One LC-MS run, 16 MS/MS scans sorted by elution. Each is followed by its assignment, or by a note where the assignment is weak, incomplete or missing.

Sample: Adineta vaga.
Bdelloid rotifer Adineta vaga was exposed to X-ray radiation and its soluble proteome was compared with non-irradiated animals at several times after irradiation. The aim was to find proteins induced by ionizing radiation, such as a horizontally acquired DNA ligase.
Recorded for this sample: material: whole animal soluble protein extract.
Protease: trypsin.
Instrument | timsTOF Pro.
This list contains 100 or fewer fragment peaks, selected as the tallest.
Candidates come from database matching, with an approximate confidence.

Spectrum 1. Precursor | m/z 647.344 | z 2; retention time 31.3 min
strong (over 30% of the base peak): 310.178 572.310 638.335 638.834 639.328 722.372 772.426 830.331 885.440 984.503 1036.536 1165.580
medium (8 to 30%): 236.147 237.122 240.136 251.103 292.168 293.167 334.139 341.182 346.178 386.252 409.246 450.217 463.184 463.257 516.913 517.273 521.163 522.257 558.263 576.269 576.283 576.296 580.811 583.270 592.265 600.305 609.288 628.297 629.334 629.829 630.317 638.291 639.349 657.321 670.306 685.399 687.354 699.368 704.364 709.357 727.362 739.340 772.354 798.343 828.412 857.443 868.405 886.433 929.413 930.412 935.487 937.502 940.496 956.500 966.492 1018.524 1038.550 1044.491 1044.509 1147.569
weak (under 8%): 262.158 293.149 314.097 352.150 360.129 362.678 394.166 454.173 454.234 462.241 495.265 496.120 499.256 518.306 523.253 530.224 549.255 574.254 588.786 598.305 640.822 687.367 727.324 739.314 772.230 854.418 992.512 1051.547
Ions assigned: 310.178 is y(2) +YK | 409.246 is y(3) +V | 572.310 is y(4) +Y | 685.399 is y(5) +I | 772.426 is y(6) +S | 935.487 is y(7) +Y | 1036.536 is y(8) +T | 1165.580 is y(9) +E | 522.257 is b(4) | 609.288 is b(5) +S | 722.372 is b(6) +I | 885.440 is b(7) +Y | 984.503 is b(8) +V | 1147.569 is b(9) +Y | 292.168 is y(2)-H2O | 293.149 is y(2)-NH3 | 1018.524 is y(8)-H2O | 240.136 is b(2)-H2O | 341.182 is b(3)-H2O | 592.265 is b(5)-NH3 | 704.364 is b(6)-H2O | 868.405 is b(7)-NH3 | 966.492 is b(8)-H2O | 857.443 is a(7) | 638.335 is precursor-H2O++ | 638.834 is precursor-NH3++ | 251.103 is internal-YS | 334.139 is internal-TYS-H2O | 352.150 is internal-TYS | 463.257 is internal-SIYV
Putative peptide: KETYSIYVYK (0.75)

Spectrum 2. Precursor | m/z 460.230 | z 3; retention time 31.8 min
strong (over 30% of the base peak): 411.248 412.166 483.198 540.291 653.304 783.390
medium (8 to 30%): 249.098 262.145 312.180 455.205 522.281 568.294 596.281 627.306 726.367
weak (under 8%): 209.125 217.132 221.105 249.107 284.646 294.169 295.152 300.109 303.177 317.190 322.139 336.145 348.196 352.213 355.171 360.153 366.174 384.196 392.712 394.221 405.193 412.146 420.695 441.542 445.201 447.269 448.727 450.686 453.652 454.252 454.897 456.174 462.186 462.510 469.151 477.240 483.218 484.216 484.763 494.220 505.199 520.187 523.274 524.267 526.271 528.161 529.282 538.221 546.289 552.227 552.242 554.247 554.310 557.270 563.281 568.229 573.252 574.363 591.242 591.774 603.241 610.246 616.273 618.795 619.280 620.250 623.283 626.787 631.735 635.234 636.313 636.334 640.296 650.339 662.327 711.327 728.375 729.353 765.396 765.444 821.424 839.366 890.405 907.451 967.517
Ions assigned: 312.180 is y(2) +HR | 411.248 is y(3) +V | 540.291 is y(4) +E | 726.367 is y(5) +W | 783.390 is y(6) +G | 967.517 is y(8) +AL | 249.098 is b(2) +[Glu->pyro-Glu]-EH | 412.166 is b(3) +Y | 483.198 is b(4) +A | 596.281 is b(5) +L | 653.304 is b(6) +G | 294.169 is y(2)-H2O | 295.152 is y(2)-NH3 | 394.221 is y(3)-NH3 | 522.281 is y(4)-H2O | 355.171 is y(5)-NH3++ | 557.270 is y(9)-NH3++ | 221.105 is a(2) | 455.205 is a(4)
Putative peptide: [Glu->pyro-Glu]-EHYALGWEVHR (0.75)

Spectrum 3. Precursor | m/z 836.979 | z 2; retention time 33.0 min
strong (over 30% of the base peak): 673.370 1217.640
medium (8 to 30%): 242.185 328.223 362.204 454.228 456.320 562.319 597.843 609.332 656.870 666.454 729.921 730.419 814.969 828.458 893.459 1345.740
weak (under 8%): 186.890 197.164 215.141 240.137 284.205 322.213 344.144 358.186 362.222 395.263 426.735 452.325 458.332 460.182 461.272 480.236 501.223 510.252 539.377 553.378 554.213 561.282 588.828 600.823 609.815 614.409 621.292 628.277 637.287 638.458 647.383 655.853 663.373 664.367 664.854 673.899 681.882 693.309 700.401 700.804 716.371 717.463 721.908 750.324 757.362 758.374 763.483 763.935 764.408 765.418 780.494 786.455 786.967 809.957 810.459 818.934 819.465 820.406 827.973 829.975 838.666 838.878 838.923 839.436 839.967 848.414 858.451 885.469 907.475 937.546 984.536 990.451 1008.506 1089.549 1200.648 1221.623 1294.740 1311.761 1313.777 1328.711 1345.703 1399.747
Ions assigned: no assignments
Putative peptide: no reliable match

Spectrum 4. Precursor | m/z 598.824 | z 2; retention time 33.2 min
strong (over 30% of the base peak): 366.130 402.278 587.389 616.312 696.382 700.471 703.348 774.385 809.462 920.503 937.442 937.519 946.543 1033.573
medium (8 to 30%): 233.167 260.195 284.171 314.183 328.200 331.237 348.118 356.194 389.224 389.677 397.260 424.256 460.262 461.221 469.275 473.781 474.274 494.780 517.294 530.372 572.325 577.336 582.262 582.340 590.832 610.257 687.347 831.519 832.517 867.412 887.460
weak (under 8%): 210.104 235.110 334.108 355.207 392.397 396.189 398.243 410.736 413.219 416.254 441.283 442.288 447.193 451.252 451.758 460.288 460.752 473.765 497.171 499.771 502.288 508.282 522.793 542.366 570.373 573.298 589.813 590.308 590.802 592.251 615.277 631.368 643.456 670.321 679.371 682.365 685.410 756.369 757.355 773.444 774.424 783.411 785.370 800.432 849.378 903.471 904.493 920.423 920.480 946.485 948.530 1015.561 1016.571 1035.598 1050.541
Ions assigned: 260.195 is y(2) +LK | 331.237 is y(3) +A | 402.278 is y(4) +A | 587.389 is y(5) +K[Carbamidomethyl] | 700.471 is y(6) +I | 831.519 is y(7) +M | 416.254 is y(7)++ | 946.543 is y(8) +D | 473.765 is y(8)++ | 1033.573 is y(9) +S | 517.294 is y(9)++ | 366.130 is b(3) +YSD | 497.171 is b(4) +M | 610.257 is b(5) +I | 937.442 is b(8) +K[Carbamidomethyl]AA | 1050.541 is b(9) +L | 1015.561 is y(9)-H2O | 508.282 is y(9)-H2O++ | 348.118 is b(3)-H2O | 592.251 is b(5)-H2O | 389.677 is b(6)-NH3++ | 849.378 is b(7)-NH3 | 920.423 is b(8)-NH3 | 582.262 is a(5) | 589.813 is precursor-H2O++ | 590.308 is precursor-NH3++ | 328.200 is internal-K[Carbamidomethyl]AA | 334.108 is internal-SDM | 441.283 is internal-IK[Carbamidomethyl]AA | 447.193 is internal-SDMI | 832.517 is y(7) iso1 | 1016.571 is y(9)-H2O iso1
Putative peptide: YSDMIK[Carbamidomethyl]AALK (0.90)
Modifications: carbamidomethylation on K6; Backbone bonds with an ion: 9 of 9

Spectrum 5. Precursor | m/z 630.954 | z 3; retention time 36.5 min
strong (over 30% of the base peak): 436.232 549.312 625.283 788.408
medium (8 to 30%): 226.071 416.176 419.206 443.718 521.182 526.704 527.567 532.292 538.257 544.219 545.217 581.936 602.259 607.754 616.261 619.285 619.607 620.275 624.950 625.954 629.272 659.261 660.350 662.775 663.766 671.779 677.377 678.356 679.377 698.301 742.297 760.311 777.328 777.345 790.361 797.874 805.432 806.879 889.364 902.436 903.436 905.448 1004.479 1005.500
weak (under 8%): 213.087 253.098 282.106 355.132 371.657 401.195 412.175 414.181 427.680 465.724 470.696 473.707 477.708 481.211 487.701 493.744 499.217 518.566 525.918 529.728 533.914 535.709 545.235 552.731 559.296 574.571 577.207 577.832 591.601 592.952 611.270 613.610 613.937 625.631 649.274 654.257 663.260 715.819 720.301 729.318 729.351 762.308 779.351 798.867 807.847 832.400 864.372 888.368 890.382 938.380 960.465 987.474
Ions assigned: 436.232 is y(3) +FNR | 549.312 is y(4) +L | 677.377 is y(5) +Q | 805.432 is y(6) +Q | 806.879 is y(13)++ | 538.257 is y(13)+++ | 416.176 is b(3) +MFH | 545.217 is b(4) +E | 659.261 is b(5) +N | 760.311 is b(6) +T | 888.368 is b(7) +Q | 607.754 is b(10)++ +T[Dehydrated]DQ | 671.779 is b(11)++ +Q | 419.206 is y(3)-NH3 | 532.292 is y(4)-NH3 | 660.350 is y(5)-NH3 | 788.408 is y(6)-NH3 | 903.436 is y(7)-NH3 | 493.744 is y(8)-NH3++ | 729.351 is y(12)-H2O++ | 797.874 is y(13)-H2O++ | 742.297 is b(6)-H2O | 371.657 is b(6)-H2O++ | 662.775 is b(11)-H2O++ | 663.260 is b(11)-NH3++ | 624.950 is precursor-H2O+++ | 625.283 is precursor-NH3+++ | 414.181 is internal-FHE | 663.766 is b(11)-NH3++ iso1
Putative peptide: MFHENTQT[Dehydrated]DQQLFNR (0.65); MFHENTQTD[Dehydrated]QQLFNR (0.20)

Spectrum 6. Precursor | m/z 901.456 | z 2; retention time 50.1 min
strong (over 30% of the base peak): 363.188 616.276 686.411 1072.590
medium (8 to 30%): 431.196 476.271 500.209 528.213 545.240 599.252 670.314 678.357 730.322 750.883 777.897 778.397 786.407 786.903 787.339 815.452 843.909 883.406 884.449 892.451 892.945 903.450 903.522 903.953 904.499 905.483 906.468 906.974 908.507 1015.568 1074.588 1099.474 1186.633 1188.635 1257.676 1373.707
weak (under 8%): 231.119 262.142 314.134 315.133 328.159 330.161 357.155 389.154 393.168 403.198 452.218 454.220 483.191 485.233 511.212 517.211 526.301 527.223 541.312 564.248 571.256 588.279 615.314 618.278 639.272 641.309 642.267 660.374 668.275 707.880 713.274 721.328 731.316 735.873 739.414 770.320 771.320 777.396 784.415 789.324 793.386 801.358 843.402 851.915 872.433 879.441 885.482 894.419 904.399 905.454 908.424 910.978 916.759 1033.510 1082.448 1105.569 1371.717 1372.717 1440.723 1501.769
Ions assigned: no assignments
Putative peptide: no reliable match

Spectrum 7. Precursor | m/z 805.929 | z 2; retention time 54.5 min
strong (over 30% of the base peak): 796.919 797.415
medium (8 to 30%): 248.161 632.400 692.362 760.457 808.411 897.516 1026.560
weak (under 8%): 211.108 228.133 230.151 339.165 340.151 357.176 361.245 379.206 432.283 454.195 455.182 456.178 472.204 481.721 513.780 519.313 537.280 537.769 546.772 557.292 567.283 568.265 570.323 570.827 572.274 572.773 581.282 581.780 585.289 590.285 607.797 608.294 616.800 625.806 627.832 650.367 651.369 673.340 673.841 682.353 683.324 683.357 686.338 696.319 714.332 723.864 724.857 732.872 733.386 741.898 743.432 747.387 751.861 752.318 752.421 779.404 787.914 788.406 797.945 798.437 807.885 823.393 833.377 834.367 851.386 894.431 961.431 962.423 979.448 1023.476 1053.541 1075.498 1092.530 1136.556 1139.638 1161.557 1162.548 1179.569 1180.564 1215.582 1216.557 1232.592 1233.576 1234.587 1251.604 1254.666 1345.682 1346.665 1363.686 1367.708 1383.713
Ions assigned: no assignments
Putative peptide: not identified

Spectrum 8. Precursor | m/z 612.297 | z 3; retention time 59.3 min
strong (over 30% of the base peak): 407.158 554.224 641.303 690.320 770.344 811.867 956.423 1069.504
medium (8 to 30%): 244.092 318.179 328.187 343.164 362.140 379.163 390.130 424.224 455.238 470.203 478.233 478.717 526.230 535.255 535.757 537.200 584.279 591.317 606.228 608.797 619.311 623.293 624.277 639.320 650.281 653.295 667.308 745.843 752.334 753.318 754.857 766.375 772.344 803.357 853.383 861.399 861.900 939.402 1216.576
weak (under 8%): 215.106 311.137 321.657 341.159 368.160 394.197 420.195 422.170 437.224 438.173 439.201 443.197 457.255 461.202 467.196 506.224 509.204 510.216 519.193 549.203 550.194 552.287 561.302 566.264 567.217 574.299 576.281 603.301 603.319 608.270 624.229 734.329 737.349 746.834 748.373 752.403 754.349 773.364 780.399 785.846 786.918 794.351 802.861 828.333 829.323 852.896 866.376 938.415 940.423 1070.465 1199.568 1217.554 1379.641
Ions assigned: 318.179 is y(3) +NGK | 455.238 is y(4) +H | 584.279 is y(5) +E | 641.303 is y(6) +G | 770.344 is y(7) +E | 956.423 is y(8) +W | 478.717 is y(8)++ | 1069.504 is y(9) +L | 535.255 is y(9)++ | 1216.576 is y(10) +F | 608.797 is y(10)++ | 1379.641 is y(11) +Y | 690.320 is y(11)++ | 754.349 is y(12)++ +Q | 811.867 is y(13)++ +N[Deamidated] | 861.399 is y(14)++ +V | 328.187 is b(3) +LVN[Deamidated] | 619.311 is b(5) +QY | 766.375 is b(6) +F | 437.224 is y(4)-H2O | 566.264 is y(5)-H2O | 623.293 is y(6)-H2O | 624.277 is y(6)-NH3 | 752.334 is y(7)-H2O | 753.318 is y(7)-NH3 | 938.415 is y(8)-H2O | 939.402 is y(8)-NH3 | 470.203 is y(8)-NH3++ | 1199.568 is y(10)-NH3 | 745.843 is y(12)-NH3++ | 802.861 is y(13)-H2O++ | 803.357 is y(13)-NH3++ | 852.896 is y(14)-NH3++ | 748.373 is b(6)-H2O | 591.317 is a(5) | 244.092 is internal-N[Deamidated]Q | 311.137 is internal-YF | 343.164 is internal-VN[Deamidated]Q | 407.158 is internal-N[Deamidated]QY | 424.224 is internal-YFL | 438.173 is internal-GEHN | 439.201 is internal-QYF | 506.224 is internal-VN[Deamidated]QY | 554.224 is internal-N[Deamidated]QYF | 576.281 is internal-FLWE | 535.757 is y(9)++ iso1 | 861.900 is y(14)++ iso1
Putative peptide: LVN[Deamidated]QYFLWEGEHNGK (0.98)
Modifications: deamidation on N3; Backbone bonds with an ion: 12 of 14

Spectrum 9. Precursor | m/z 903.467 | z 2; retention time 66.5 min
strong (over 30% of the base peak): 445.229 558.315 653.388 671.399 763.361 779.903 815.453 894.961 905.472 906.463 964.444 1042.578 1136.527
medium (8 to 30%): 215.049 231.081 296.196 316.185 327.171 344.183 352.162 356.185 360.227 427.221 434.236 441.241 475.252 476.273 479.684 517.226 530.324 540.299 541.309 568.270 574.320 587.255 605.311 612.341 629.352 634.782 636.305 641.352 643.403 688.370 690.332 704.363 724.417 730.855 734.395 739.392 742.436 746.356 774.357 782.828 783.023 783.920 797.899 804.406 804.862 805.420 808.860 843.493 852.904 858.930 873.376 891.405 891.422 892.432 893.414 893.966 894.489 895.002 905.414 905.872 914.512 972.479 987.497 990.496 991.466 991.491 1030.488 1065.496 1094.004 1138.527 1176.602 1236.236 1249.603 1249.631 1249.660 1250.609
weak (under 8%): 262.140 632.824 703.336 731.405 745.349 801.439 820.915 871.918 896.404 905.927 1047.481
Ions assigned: 360.227 is y(3) +VNK | 475.252 is y(4) +D | 574.320 is y(5) +V | 316.185 is b(3) +TLT | 445.229 is b(4) +E | 558.315 is b(5) +I | 671.399 is b(6) +L | 742.436 is b(7) +A | 427.221 is b(4)-H2O | 540.299 is b(5)-H2O | 653.388 is b(6)-H2O | 643.403 is a(6)
Putative peptide: TLTEILATC[Carbamidomethyl]PEVDVNK isolated at M+3 (0.99)
Modifications: carbamidomethylation on C9; Backbone bonds with an ion: 8 of 15

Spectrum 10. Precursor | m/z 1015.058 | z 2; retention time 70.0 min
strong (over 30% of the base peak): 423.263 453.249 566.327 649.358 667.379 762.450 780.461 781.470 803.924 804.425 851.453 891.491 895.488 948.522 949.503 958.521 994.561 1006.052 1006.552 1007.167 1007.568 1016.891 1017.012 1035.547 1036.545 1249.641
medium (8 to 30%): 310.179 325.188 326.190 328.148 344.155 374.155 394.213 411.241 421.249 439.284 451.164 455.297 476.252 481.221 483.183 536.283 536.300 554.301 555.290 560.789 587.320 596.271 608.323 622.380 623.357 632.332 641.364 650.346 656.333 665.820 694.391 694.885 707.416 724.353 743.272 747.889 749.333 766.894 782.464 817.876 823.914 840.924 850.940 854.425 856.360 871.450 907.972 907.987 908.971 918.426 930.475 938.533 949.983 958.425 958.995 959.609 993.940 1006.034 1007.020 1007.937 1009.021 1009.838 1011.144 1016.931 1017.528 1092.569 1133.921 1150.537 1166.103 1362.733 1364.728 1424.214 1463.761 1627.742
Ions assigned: 310.179 is y(2) +YK | 423.263 is y(3) +I | 707.416 is y(6) +GNL | 891.491 is y(8) +PS | 948.522 is y(9) +G | 1035.547 is y(10) +S | 1249.641 is y(12) +DV | 1362.733 is y(13) +I | 1463.761 is y(14) +T | 566.327 is b(5) | 667.379 is b(6) +T | 780.461 is b(7) +I | 895.488 is b(8) +D | 994.561 is b(9) +V | 1017.528 is y(10)-H2O | 649.358 is b(6)-H2O | 650.346 is b(6)-NH3 | 762.450 is b(7)-H2O | 1006.052 is precursor-H2O++ | 1006.552 is precursor-NH3++ | 1036.545 is y(10) iso1
Putative peptide: [Carbamidomethyl]-LPIGQTIDVSGPSGNLIYK (0.55)

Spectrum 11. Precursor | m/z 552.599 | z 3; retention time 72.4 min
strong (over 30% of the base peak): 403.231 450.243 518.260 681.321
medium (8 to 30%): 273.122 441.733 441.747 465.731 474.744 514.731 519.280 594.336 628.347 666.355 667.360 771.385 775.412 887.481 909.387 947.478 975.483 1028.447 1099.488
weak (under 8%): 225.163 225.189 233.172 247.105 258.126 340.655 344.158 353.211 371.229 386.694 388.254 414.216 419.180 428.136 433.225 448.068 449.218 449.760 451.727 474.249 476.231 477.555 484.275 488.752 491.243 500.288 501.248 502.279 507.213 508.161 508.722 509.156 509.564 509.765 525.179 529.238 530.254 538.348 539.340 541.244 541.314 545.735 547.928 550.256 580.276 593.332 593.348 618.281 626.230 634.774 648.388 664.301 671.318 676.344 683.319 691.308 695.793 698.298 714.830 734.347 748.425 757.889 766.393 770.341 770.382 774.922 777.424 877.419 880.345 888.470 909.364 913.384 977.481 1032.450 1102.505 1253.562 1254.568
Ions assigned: 403.231 is y(3) +IDR | 518.260 is y(4) +D | 681.321 is y(5) +Y | 1028.447 is y(8) +FS[Dehydrated]M | 514.731 is y(8)++ | 1099.488 is y(9) +A | 550.256 is y(9)++ | 371.229 is b(3) +KLE | 628.347 is b(5) +WA | 775.412 is b(6) +F | 975.483 is b(8) +S[Dehydrated]M | 1253.562 is b(10) +YD | 273.122 is y(2)-NH3 | 664.301 is y(5)-NH3 | 541.244 is y(9)-H2O++ | 634.774 is y(10)-NH3++ | 225.163 is b(2)-NH3 | 414.216 is b(7)-NH3++ | 618.281 is b(10)-H2O++ | 947.478 is a(8) | 258.126 is internal-WA | 507.213 is internal-YDID | 1254.568 is b(10) iso1
Putative peptide: KLEWAFS[Dehydrated]MYDIDR (0.85)
Modifications: dehydration on S7; Backbone bonds with an ion: 7 of 12

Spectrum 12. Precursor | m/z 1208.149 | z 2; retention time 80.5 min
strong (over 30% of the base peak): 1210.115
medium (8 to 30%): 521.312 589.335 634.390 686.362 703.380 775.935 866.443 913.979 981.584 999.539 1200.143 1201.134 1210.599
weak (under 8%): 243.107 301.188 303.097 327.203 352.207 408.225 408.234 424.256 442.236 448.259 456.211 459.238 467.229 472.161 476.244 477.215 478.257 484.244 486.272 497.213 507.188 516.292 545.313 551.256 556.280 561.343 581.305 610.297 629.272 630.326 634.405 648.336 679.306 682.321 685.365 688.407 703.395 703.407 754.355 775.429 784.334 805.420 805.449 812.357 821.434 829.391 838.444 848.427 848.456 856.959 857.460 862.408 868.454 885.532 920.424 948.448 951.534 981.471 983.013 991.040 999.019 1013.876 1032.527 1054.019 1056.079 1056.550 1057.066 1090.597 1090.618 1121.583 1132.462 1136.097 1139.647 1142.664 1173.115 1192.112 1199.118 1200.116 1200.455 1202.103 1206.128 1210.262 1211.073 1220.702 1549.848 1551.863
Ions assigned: 408.225 is y(4) | 521.312 is y(5) +L | 634.390 is y(6) +I | 981.584 is y(9) +PHL | 1139.647 is y(11) +SA | 1549.848 is y(15) | 775.429 is y(15)++ | 856.959 is y(16)++ +Y | 913.979 is y(17)++ +N | 999.019 is y(19)++ +GI | 476.244 is b(5) | 589.335 is b(6) +I | 703.380 is b(7) +N | 866.443 is b(8) +Y | 848.456 is y(16)-NH3++ | 1090.597 is y(21)-NH3++ | 685.365 is b(7)-H2O | 686.362 is b(7)-NH3 | 848.427 is b(8)-H2O | 448.259 is a(5) | 561.343 is a(6) | 838.444 is a(8) | 1199.118 is precursor-H2O++ | 857.460 is y(16)++ iso1
Putative peptide: AFSLGINYPNQASAPHLILGGFK (0.90)
Modifications: none; Backbone bonds with an ion: 10 of 22

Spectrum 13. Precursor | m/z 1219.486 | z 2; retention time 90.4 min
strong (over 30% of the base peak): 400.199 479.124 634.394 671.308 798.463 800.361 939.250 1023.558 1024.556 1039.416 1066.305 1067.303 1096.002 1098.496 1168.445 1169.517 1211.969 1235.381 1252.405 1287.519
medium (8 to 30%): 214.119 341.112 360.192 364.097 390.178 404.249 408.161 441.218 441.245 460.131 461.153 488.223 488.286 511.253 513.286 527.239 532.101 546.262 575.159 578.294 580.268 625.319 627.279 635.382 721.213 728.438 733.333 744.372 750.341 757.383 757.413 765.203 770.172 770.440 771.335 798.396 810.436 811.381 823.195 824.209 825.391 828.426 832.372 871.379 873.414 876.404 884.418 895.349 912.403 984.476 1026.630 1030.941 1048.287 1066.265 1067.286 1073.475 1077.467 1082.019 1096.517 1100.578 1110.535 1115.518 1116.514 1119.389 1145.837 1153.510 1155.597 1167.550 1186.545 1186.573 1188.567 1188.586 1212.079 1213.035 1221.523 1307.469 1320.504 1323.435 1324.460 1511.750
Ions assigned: 364.097 is y(3) +DDD | 479.124 is y(4) +D | 1066.305 is y(9) | 1252.405 is y(11) +SV | 1323.435 is y(12) +A | 400.199 is b(3) +WNV | 513.286 is b(4) +L | 871.379 is b(7) +QDD | 984.476 is b(8) +L | 1115.518 is b(9) +M | 1186.545 is b(10) +A | 1048.287 is y(9)-H2O | 1235.381 is y(11)-NH3 | 1098.496 is b(9)-NH3 | 1169.517 is b(10)-NH3 | 1067.303 is y(9) iso1
Putative peptide: WNVLQDDLMASVQDNS[Formyl]DDDDD (0.35)

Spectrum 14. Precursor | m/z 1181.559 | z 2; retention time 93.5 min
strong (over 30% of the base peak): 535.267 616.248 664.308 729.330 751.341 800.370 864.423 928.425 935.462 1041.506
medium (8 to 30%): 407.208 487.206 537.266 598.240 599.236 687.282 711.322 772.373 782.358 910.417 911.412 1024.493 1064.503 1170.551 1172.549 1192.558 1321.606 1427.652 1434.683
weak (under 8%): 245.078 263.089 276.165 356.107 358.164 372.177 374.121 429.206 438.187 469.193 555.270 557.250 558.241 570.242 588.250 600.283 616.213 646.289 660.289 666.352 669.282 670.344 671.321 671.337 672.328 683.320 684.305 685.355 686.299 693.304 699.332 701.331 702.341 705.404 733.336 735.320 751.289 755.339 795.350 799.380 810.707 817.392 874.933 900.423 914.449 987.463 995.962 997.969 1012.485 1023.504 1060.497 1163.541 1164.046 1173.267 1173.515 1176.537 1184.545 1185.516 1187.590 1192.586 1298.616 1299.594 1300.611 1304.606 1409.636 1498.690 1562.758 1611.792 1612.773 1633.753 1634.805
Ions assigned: 751.341 is y(6) | 864.423 is y(7) +L | 935.462 is y(8) +A | 1064.503 is y(9) +E | 1192.558 is y(10) +Q | 1321.606 is y(11) +E | 1434.683 is y(12) +L | 1562.758 is y(13) +Q | 1633.753 is y(14) +A | 817.392 is y(14)++ | 995.962 is y(17)++ +DEL | 1060.497 is y(18)++ +E | 372.177 is b(3) +ELE | 487.206 is b(4) +D | 616.248 is b(5) +E | 729.330 is b(6) +L | 800.370 is b(7) +A | 928.425 is b(8) +Q | 1041.506 is b(9) +L | 1170.551 is b(10) +E | 1298.616 is b(11) +Q | 1427.652 is b(12) +E | 1498.690 is b(13) +A | 1611.792 is b(14) +L | 987.463 is y(17)-NH3++ | 469.193 is b(4)-H2O | 598.240 is b(5)-H2O | 711.322 is b(6)-H2O | 782.358 is b(7)-H2O | 910.417 is b(8)-H2O | 911.412 is b(8)-NH3 | 1023.504 is b(9)-H2O | 1024.493 is b(9)-NH3 | 1409.636 is b(12)-H2O | 588.250 is a(5) | 772.373 is a(7) | 1172.549 is precursor-H2O++ | 245.078 is internal-ED | 356.107 is internal-EDE-H2O | 358.164 is internal-LED | 374.121 is internal-EDE
Putative peptide: ELEDELAQLEQEALAEQM[Oxidation]TK[Formyl] (0.85)
Modifications: oxidation on M18 and formylation on K20; Backbone bonds with an ion: 13 of 19

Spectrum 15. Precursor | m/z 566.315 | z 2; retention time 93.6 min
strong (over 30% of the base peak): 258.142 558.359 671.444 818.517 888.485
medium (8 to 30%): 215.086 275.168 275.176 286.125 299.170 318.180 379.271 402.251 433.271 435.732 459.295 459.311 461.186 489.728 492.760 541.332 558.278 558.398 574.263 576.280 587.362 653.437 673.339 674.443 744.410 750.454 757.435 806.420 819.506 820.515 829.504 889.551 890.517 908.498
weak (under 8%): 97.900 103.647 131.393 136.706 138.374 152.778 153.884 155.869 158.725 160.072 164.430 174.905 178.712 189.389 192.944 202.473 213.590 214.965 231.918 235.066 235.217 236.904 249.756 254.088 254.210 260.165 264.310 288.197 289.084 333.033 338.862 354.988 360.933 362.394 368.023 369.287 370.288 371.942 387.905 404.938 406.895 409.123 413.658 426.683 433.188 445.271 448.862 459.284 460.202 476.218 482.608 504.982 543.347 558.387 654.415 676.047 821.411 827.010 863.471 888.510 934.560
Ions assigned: 275.168 is y(2) +QK | 459.295 is y(4) +AI | 558.359 is y(5) +V | 671.444 is y(6) +L | 818.517 is y(7) +F | 889.551 is y(8) +A | 445.271 is y(8)++ | 461.186 is b(4) | 574.263 is b(5) +L | 673.339 is b(6) +V | 258.142 is y(2)-NH3 | 541.332 is y(5)-NH3 | 654.415 is y(6)-NH3 | 215.086 is a(2) | 286.125 is a(3) | 433.188 is a(4) | 318.180 is internal-VAF
Putative peptide: C[Pyro-carbamidomethyl]VAFLVAIQK (0.55)

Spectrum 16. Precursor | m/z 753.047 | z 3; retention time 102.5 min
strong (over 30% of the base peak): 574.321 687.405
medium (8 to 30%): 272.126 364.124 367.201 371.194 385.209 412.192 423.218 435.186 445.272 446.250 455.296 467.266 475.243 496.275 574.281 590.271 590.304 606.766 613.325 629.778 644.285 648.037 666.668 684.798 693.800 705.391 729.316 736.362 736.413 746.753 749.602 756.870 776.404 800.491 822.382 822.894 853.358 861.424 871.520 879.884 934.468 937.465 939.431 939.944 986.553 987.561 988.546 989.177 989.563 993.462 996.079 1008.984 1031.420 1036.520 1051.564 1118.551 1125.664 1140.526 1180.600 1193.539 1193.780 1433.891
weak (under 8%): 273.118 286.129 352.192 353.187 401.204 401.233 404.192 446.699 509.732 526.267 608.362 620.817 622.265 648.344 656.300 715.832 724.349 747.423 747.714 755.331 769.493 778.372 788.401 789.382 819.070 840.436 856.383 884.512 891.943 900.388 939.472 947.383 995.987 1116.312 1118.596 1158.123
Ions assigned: 445.272 is y(4) | 574.321 is y(5) +E | 687.405 is y(6) +L | 800.491 is y(7) +I | 871.520 is y(8) +A | 986.553 is y(9) +D | 371.194 is b(4) | 993.462 is b(9) | 1140.526 is b(10) +F | 693.800 is b(12)++ +MD | 729.316 is b(13)++ +A | 353.187 is b(4)-H2O | 684.798 is b(12)-H2O++
Putative peptide: GAIEVQHED[Methyl]FMDAILEVQAK (0.15); GAIE[Methyl]VQHEDFMDAILEVQAK (0.15); GAIEVQHE[Methyl]DFMDAILEVQAK (0.10)